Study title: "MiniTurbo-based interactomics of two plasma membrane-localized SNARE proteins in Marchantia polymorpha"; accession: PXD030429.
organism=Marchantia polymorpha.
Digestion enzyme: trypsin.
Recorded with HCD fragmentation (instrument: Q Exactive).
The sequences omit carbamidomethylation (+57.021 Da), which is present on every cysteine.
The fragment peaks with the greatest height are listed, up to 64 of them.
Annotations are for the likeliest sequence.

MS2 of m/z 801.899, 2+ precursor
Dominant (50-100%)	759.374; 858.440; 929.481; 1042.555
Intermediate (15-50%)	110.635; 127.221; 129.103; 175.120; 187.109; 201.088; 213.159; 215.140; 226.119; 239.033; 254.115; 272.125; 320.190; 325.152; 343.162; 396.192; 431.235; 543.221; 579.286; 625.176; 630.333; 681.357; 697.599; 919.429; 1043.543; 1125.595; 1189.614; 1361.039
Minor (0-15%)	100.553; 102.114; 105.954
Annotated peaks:
m/z 175.120: y1
m/z 431.235: y3
m/z 630.333: y5
m/z 759.374: y6
m/z 858.440: y7
m/z 929.481: y8
m/z 1042.555: y9
m/z 1189.614: y10
m/z 201.088: b2
m/z 272.125: b3
m/z 343.162: b4
m/z 1125.595: y10-CH4SO
m/z 254.115: b3-H2O
m/z 325.152: b4-H2O
m/z 396.192: b5-H2O
m/z 543.221: b6-H2O
m/z 681.357: b8-CH4SO
Peptide: EAAAAM[+15.9949]LAVEAQQQR 0.99
Molecular formula: C65H111N21O24S | Calculated monoisotopic mass: 1601.7832 Da | Explained intensity: 64% | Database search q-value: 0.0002 | Neutral mass: 1601.783 Da | Stretches of unproven order: E1-A2, A11-Q12